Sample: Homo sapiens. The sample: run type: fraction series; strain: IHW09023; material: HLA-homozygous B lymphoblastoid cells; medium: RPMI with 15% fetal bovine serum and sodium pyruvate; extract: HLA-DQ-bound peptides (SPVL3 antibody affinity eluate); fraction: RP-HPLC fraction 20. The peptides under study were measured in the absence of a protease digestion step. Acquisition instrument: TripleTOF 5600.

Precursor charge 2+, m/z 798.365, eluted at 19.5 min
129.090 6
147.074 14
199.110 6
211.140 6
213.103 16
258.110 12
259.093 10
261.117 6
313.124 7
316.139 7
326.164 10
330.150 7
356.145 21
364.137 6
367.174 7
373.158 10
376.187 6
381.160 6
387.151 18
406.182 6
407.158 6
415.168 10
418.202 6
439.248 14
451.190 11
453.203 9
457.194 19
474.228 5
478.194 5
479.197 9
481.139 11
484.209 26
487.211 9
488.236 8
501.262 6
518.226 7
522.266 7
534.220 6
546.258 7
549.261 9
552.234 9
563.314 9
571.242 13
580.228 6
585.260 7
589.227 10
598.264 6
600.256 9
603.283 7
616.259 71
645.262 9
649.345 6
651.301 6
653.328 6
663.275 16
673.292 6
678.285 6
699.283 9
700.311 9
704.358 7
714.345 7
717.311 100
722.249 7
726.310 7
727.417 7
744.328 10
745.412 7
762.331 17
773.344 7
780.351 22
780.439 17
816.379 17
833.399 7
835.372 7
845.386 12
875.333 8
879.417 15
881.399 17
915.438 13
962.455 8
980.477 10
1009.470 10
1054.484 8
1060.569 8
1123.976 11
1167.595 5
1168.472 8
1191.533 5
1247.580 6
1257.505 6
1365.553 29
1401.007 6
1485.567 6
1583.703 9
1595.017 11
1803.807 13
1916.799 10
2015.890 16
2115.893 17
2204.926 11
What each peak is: 258.110 -> b3-H2O, 261.117 -> y2, 356.145 -> PEE internal, 376.187 -> FEV internal, 387.151 -> b4-H2O, 457.194 -> TPEE internal, 484.209 -> PEEQ internal, 534.220 -> b5-H2O, 552.234 -> b5, 616.259 -> y5, 663.275 -> b6-H2O, 699.283 -> y6-H2O, 717.311 -> y6, 762.331 -> b7-H2O, 780.351 -> b7, 816.379 -> y7, 879.417 -> b8, 915.438 -> y8, 962.455 -> b9-H2O, 980.477 -> b9, 1191.533 -> y10
Top hit: TSSEFEVVTPEEQN
Confidence: 99%
Lower-ranked matches: none
PTMs: none
Formula: C67H102N16O29
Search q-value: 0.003
Protein match: TNFAIP3-interacting protein 1 (TNIP1, Q15025)
Organism: Homo sapiens
Observed mass: 1594.715 Da
Order taken from the database: T1-E4, P10-E12, Q13-N14